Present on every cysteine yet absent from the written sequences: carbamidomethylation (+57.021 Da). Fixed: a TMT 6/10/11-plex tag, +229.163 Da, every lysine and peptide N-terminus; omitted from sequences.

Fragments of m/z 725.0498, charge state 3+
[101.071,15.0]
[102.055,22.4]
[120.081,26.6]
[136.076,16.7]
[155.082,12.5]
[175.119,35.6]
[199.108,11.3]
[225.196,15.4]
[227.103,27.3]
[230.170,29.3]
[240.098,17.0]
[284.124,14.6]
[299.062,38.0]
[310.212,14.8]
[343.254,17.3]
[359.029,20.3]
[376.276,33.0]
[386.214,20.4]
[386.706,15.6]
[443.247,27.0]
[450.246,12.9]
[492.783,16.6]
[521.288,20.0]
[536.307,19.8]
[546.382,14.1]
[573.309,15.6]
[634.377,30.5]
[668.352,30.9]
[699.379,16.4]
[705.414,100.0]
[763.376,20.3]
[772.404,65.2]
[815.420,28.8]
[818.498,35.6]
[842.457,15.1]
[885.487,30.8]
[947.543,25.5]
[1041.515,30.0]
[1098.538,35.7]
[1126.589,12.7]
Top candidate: IYAGALEQGPEFFAFQR
Estimated confidence: 99%
Mods: only the fixed ones
Calculated mass: 2172.1207 Da
Cleavages seen: 12 of 16
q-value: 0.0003
Protein match: Protein HflC (hflC, A0A6P1ZMA4)
Location: 237-253
Organism: Oceanidesulfovibrio marinus
Neutral mass: 2172.128 Da
Order not fixed by the main ion series: Y2-G4, P10-E11, F15-Q16
Assignments: 705.414: b5; 1098.538: y9; 175.119: y1; 818.498: b6; 668.352: y5; 634.377: b4; 1041.515: y8; 230.170: cleaved tag; 815.420: y6; 227.103: int(PE); 120.081: immonium F; 947.543: b7; 102.055: immonium E; 521.288: y4; 343.254: b1; 136.076: immonium Y; 101.071: immonium Q; 284.124: int(GPE); 450.246: y3; 155.082: int(GP); 199.108: int(PE-CO)

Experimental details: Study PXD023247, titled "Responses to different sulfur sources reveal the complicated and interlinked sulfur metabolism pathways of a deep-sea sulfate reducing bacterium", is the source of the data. Biological source: Oceanidesulfovibrio marinus. enzyme=trypsin. Instrument = Q Exactive Plus; fragmentation = HCD.